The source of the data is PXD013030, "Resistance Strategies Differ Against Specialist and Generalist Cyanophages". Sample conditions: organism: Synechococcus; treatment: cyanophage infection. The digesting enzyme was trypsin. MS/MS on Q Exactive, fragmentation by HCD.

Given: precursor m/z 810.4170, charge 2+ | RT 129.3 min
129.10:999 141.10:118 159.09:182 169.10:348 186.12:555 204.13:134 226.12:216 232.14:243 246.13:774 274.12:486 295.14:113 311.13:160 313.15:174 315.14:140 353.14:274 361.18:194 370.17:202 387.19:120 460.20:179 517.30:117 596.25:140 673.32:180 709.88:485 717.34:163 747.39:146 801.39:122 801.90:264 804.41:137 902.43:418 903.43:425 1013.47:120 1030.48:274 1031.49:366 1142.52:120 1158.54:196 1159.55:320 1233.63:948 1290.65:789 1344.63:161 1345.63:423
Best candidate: SNK[Carbamidomethyl]PEFITEIQEK (prob. 0.35)
Marked peaks:
129.10  y1-H2O+
370.17  b3-NH3+
387.19  b3+
517.30  y4+
709.88  y11++
747.39  y6+
801.90  prec-NH3++
1233.63  y10+